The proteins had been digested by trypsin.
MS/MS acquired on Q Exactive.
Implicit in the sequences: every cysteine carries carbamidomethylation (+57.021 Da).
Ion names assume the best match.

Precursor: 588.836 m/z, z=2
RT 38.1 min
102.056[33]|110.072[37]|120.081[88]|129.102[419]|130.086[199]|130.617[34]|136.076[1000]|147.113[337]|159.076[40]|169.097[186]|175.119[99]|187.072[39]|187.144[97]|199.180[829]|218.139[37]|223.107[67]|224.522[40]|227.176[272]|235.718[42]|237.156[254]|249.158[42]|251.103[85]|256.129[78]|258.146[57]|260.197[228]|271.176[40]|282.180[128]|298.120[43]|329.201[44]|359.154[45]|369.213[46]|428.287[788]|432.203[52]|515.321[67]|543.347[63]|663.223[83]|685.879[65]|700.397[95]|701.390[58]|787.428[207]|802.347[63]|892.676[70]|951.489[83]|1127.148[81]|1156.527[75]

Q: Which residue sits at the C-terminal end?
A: K, lysine.

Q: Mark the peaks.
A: 147.113 y1; 260.197 y2; 428.287 y4; 515.321 y5; 700.397 y7; 787.428 y8; 227.176 b2; 129.102 y1-H2O; 130.086 y1-NH3; 249.158 y5-H2O++; 199.180 a2; 159.076 int AS; 169.097 int PA; 223.107 int YS-CO; 251.103 int YS; 256.129 int ASP; 282.180 int PAI; 369.213 int SPAI; 136.076 Y immonium

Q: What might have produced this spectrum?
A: ILYSNASPAIK, 99%

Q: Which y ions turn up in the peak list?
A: y1, y2, y4, y5, y7 and y8.

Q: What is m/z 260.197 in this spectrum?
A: For m/z 260.197, the assignment is y2: the last 2 residues (IK), charge 1+.

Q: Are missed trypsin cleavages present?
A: No missed sites.

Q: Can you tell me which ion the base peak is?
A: Ion: Y immonium. m/z: 136.076. Corresponds to the immonium ion of tyrosine.